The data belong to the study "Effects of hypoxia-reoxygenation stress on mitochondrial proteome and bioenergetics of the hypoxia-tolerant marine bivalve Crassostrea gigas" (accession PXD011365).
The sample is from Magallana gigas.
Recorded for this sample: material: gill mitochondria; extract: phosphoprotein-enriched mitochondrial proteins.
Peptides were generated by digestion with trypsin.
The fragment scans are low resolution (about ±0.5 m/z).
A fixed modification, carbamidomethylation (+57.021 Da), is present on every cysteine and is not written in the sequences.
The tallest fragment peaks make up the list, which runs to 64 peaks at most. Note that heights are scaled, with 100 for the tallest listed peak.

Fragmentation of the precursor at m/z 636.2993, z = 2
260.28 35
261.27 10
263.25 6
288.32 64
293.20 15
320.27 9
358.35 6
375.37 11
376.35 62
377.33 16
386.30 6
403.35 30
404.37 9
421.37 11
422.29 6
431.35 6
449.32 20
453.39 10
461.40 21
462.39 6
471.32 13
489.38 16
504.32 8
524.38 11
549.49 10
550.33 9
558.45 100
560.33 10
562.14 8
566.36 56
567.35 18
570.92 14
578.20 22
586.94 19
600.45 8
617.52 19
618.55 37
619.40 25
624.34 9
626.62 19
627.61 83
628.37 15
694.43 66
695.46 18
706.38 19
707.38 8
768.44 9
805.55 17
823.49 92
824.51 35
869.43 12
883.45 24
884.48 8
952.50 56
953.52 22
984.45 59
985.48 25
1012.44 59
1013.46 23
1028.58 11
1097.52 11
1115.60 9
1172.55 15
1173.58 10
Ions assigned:
y2: 288.32
b3: 320.27
y3-NH3: 386.30
y3: 403.35
y3 isotope: 404.37
a4: 421.37
b4-H2O: 431.35
b4: 449.32
y8²⁺: 558.45
b5-H2O: 560.33
y4: 566.36
y4 isotope: 567.35
y9²⁺: 586.94
p-H2O²⁺: 627.61
y5: 694.43
y5 isotope: 695.46
b6: 706.38
b6 isotope: 707.38
y6: 823.49
y6 isotope: 824.51
b7: 869.43
y7: 952.50
y7 isotope: 953.52
b8: 984.45
b8 isotope: 985.48
b9: 1097.52
y8: 1115.60
y9: 1172.55
y9 isotope: 1173.58
Proposed sequence: VGYEEQYDLR
Certainty: 99%
PTMs: none
Molecular formula: C56H82N14O20
Share of listed intensity explained: 60%
Cleavages seen: 9 of 9
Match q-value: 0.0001